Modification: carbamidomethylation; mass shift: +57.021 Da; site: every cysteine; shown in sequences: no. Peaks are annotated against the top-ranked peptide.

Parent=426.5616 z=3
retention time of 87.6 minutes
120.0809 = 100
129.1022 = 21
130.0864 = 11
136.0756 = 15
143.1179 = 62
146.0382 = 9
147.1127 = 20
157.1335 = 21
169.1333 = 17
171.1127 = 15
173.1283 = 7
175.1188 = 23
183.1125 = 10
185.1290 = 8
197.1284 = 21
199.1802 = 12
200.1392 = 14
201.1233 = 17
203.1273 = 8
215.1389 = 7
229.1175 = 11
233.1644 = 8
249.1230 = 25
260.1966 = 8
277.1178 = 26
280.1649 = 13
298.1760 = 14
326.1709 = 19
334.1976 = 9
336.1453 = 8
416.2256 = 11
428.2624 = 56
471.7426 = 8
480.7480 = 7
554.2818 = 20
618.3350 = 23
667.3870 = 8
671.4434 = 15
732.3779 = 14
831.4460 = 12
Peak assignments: 175.1188 is y1 +R, 618.3350 is y4 +PW[Dioxidation]K, 732.3779 is y5 +N, 831.4460 is y6 +V, 416.2256 is y6(2+), 480.7480 is y7(2+) +E, 554.2818 is y8(2+) +F, 171.1127 is b2 +GL, 471.7426 is y7-H2O(2+), 143.1179 is a2, 201.1233 is int. EV-CO, 229.1175 is int. EV, 249.1230 is int. FE-CO, 277.1178 is int. FE, 120.0809 is imm(F)
Top candidate: GLFEVNPW[Dioxidation]KR
Conf.: probable, 90%
PTMs: dioxidation on W8
Formula: C59H88N16O16
Calculated mass: 1276.6564 Da
Precursor mass error: +5.1 ppm
Share of listed intensity explained: 51%
Bonds covered: 6 of 9
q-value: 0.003
Protein: Adipocyte plasma membrane-associated protein (APMAP, Q9HDC9)
Location: 171-180
Neutral mass: 1276.663 Da

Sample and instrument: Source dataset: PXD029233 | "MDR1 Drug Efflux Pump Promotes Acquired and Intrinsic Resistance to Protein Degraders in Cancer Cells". The origin of the sample is Homo sapiens. Sample conditions: strain: SUM159; material: cancer cells; resistance: MZ1-resistant; extract: total proteome. Peptides were produced with trypsin as the protease. The peptide ions were fragmented by HCD.